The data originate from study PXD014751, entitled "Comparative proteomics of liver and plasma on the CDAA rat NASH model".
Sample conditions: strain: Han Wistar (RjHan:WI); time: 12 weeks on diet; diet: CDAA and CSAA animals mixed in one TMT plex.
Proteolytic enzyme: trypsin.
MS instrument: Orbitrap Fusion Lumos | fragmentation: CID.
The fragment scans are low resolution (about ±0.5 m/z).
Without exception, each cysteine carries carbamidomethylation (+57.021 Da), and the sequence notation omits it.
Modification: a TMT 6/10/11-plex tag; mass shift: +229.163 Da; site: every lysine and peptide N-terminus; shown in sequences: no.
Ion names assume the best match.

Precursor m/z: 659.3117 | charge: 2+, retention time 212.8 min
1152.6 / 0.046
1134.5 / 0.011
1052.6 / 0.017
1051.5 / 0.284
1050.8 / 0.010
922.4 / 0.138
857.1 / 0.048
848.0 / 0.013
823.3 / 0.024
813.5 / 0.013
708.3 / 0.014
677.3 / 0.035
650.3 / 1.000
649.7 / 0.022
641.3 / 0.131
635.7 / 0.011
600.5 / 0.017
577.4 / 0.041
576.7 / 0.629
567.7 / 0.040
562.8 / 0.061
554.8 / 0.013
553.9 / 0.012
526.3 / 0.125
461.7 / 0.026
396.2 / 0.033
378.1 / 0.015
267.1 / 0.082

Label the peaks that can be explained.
{"y2": 267.1, "y3": 396.2, "b4": 823.3, "b5": 922.4, "b6": 1051.5, "b7": 1152.6, "b7-18": 1134.5, "precursor-18(2+)": 650.3, "b6 iso1": 1052.6}

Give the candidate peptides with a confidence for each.
1) YWEDVETF (confident)

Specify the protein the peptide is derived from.
Sulfotransferase 1E1 (Sult1e1, P52844), residues 27 to 34.

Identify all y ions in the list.
y2 and y3.

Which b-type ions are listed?
b4, b5, b6 and b7.

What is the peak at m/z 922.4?
Ion: b5. m/z: 922.4. Corresponds to the first 5 residues (YWEDV), charge 1+.